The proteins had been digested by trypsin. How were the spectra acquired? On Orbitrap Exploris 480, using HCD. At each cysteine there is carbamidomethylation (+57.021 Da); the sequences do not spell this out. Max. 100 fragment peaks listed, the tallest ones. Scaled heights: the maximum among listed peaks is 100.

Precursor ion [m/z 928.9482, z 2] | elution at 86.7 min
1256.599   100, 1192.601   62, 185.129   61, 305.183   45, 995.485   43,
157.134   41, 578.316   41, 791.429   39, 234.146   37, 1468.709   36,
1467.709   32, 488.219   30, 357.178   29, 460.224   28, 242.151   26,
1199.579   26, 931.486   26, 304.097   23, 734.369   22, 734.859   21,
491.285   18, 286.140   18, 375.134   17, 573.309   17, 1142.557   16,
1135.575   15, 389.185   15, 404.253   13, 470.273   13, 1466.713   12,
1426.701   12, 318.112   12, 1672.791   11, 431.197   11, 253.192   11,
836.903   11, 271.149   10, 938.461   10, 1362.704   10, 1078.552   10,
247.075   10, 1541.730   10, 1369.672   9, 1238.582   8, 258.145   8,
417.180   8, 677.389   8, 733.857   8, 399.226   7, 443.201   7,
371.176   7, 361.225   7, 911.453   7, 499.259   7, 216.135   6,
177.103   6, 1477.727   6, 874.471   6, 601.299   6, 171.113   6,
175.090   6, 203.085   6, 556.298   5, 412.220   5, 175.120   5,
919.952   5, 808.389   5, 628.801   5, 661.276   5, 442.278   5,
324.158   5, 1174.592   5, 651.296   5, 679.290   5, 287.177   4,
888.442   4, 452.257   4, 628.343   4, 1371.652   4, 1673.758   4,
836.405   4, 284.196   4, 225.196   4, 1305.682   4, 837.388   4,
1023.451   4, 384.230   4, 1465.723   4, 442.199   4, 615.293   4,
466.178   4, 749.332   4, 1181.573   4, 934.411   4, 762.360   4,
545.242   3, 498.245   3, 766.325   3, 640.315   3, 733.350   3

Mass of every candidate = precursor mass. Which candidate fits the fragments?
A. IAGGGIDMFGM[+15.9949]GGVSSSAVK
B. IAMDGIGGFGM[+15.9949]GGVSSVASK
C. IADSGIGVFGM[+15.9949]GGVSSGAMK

Option B. Matched b and y ions per candidate: 14 for A, 22 for B and 3 for C.

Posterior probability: 99%
Marked peaks:
157.134 a2
171.113 internal-GI
175.090 internal-AM-CO
185.129 b2
203.085 internal-AM
216.135 y2-H2O
234.146 y2
247.075 internal-MD
258.145 internal-SVA
286.140 internal-DGI
287.177 y3-H2O
304.097 internal-MDG
305.183 y3
318.112 internal-AMD
375.134 internal-AMDG
404.253 y4
417.180 internal-MDGI
431.197 b4
460.224 a5
488.219 b5
491.285 y5
498.245 y11^2+
573.309 a6
578.316 y6
601.299 b6
628.801 y14^2+
640.315 b7-H2O
677.389 y7
762.360 y17-H2O^2+
791.429 y9
874.471 y10-CH4SO
919.952 precursor-H2O^2+
931.486 y11-CH4SO
938.461 y10
995.485 y11
1078.552 y12-CH4SO
1135.575 y13-CH4SO
1142.557 y12
1181.573 y13-H2O
1192.601 y14-CH4SO
1199.579 y13
1238.582 y14-H2O
1256.599 y14
1305.682 y15-CH4SO
1362.704 y16-CH4SO
1369.672 y15
1426.701 y16
1477.727 y17-CH4SO
1541.730 y17
1672.791 y18